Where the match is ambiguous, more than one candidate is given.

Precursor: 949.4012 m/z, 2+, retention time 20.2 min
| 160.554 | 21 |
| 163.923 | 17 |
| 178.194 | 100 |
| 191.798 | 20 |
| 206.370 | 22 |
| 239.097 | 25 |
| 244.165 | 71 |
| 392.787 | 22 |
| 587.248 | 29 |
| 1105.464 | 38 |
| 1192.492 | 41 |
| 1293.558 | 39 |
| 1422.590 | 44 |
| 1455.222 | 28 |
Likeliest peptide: MSEKETSSGEDQESEPK, probability 90%
Formula: C74H120N20O36S
Calculated monoisotopic mass: 1896.7895 Da
Error: -0.9 ppm
Intensity explained: 51%
Cleavages seen: 5 of 16
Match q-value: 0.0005
Species: Homo sapiens
Order not shown by the fragments: M1-K4, S8-E15, P16-K17
Identified fragments: 244.165 is y2+, 587.248 is b5-H2O+, 1105.464 is y10+, 1192.492 is y11+, 1293.558 is y12+, 1422.590 is y13+

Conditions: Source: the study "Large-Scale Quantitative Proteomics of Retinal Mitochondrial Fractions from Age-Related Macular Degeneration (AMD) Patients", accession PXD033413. Material from Homo sapiens was analysed. Sample details: material: retinal pigment epithelium, organelle-enriched fraction; clinical group: early AMD (Minnesota Grading System stage 2). Cleavage enzyme: trypsin. Instrument | Orbitrap Fusion Lumos.